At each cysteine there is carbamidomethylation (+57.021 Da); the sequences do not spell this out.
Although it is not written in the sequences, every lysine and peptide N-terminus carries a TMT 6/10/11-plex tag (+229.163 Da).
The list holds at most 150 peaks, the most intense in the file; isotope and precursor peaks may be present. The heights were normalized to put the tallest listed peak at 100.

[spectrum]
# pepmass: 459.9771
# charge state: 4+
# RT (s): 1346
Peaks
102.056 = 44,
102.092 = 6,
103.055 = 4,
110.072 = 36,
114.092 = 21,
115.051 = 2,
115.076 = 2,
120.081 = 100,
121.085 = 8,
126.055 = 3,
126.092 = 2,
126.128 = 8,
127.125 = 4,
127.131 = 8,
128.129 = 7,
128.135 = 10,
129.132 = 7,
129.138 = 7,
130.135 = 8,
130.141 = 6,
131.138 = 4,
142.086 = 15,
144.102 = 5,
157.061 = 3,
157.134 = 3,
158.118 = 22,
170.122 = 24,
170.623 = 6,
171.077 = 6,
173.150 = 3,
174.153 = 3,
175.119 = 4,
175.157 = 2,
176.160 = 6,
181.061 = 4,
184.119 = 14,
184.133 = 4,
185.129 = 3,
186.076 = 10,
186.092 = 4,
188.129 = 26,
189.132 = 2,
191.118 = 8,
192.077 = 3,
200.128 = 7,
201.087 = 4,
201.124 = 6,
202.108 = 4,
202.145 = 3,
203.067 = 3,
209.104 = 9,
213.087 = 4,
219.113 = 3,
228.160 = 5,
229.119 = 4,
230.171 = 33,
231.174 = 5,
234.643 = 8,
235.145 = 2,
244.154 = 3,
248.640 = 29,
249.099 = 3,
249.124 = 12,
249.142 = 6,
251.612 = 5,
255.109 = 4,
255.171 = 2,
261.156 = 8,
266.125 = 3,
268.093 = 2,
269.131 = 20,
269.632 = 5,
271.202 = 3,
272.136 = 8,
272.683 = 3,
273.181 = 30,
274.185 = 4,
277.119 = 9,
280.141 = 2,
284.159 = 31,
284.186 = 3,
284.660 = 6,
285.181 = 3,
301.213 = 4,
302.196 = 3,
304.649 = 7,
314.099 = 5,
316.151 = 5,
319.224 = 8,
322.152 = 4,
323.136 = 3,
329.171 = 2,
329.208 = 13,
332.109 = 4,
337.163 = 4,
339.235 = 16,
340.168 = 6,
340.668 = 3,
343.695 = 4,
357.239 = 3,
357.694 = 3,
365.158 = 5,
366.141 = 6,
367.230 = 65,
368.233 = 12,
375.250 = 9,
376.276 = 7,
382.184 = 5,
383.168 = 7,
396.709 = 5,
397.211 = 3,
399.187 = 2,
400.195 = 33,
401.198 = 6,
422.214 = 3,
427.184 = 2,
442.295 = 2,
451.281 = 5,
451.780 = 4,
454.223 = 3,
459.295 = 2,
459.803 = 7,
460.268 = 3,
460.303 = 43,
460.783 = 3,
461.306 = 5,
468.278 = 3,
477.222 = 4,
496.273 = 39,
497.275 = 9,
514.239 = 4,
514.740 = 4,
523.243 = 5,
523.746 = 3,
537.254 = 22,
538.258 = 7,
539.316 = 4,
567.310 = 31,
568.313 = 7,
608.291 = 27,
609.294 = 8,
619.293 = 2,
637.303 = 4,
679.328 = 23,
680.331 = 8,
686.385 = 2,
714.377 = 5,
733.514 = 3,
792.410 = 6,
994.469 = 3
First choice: HEAFESDLAAHQD(-h2o)R
Confidence: probable, 90%
Modified residues: dehydration on D13
Calculated mass: 1835.8754 Da
Bonds covered: 13 of 13
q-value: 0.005
Annotation:
  120.081 imm F
  367.230 b1
  102.056 imm E
  496.273 b2
  110.072 imm H
  400.195 y3
  230.171 cleaved tag
  567.310 b3
  284.159 b3++
  248.640 b2++
  608.291 y5
  679.328 y6
  537.254 y4
  269.131 y4++
  339.235 a1
  184.119 b1++
  249.124 FE-CO internal
  368.233 b1 M+1
  128.135 tag reporter
  497.275 b2 M+1
  209.104 AH internal
  277.119 FE internal
  272.136 y2
  121.085 imm F M+1
  127.131 tag reporter
  680.331 y6 M+1
  191.118 AF-CO internal
  609.294 y5 M+1
  126.128 tag reporter
  130.135 tag reporter
  568.313 b3 M+1
  128.129 tag reporter
  304.649 y5++
  538.258 y4 M+1
  129.138 tag reporter
  129.132 tag reporter
  383.168 y3-NH3
  130.141 tag reporter
  201.124 DL-CO internal
  249.142 b2++ M+1
  284.660 b3++ M+1
  792.410 y7
  340.168 y6++
  401.198 y3 M+1
  269.632 y4++ M+1
  316.151 SDL internal
  382.184 y3-H2O
  714.377 b4
  523.243 b7++
  231.174 cleaved tag M+1
  396.709 y7++
  314.099 ESD-H2O internal
  127.125 tag reporter
  255.109 y2-NH3
  175.119 y1
  332.109 ESD internal
  131.138 tag reporter
  514.239 b7-H2O++
  201.087 EA internal
  229.119 DL internal
  539.316 a3
  514.740 b7-H2O++ M+1
  337.163 AHQ internal
  523.746 b7++ M+1
  203.067 SD internal
  468.278 a2
  994.469 y9
  185.129 LA internal
  340.668 y6++ M+1
  157.134 LA-CO internal
  266.125 HQ internal
  357.694 b4++
  219.113 AF internal
  454.223 y8++
  422.214 b5++
  397.211 y7++ M+1
  686.385 a4
  280.141 AAH internal

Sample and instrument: In terms of species, the sample is from Mus musculus. Sample conditions: strain: C57BL/6 background; material: tibialis anterior muscle; health: mixed: healthy and Duchenne muscular dystrophy models; time: 80 weeks of age; multiplexed genotypes: wild type, mdx, mdx52 (3 mice each); fraction: IEF fraction 60. Proteins were proteolysed with trypsin. Instrument: Q Exactive; fragmentation: HCD.